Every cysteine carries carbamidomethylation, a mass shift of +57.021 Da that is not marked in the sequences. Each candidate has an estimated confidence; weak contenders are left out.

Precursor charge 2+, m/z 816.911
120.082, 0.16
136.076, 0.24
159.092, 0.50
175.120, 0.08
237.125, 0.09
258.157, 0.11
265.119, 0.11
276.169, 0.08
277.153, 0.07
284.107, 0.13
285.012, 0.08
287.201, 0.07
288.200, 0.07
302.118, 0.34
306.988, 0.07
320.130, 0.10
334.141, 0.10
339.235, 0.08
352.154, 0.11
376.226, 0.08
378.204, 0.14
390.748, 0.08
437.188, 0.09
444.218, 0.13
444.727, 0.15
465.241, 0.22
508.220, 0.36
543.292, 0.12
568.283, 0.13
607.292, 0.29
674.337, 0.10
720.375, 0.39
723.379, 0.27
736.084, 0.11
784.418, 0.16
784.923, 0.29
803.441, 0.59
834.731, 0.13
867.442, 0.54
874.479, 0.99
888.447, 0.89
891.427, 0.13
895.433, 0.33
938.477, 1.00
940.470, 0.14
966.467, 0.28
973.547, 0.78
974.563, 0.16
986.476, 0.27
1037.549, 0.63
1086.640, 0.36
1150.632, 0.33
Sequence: MSTYLVAFIVGEM[+15.9949]R (prob. 99%)
Modifications: oxidation on M13; Molecular formula: C73H117N17O21S2; Theoretical neutral mass: 1631.8051 Da; Share of listed intensity explained: 68%; Bond coverage: 9 of 13; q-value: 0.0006; From protein: Leucyl-cystinyl aminopeptidase (Lnpep, Q8C129); Protein's organism: Mus musculus; Neutral mass: 1631.807 Da; Order taken from the database: M1-T3, G11-M13
Fragment ions: 120.08 Imm-F, 136.08 Imm-Y, 175.12 y1, 258.16 y2-CH4SO, 302.12 b3-H2O, 320.13 b3, 334.14 int. STY-H2O, 352.15 int. STY, 376.23 int. YLV, 378.20 int. TYL, 444.22 y4-CH4SO, 465.24 int. STYL, 508.22 y4, 543.29 y5-CH4SO, 607.29 y5, 720.38 y6, 784.92 precursor-CH4SO^2+, 803.44 y7-CH4SO, 867.44 y7, 874.48 y8-CH4SO, 895.43 b8-H2O, 938.48 y8, 973.55 y9-CH4SO, 974.56 y9-CH4SO 13C, 1037.55 y9, 1086.64 y10-CH4SO, 1150.63 y10

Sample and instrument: Sample origin: Mus musculus. The digesting enzyme was trypsin. Mass spectrometer used: Q Exactive.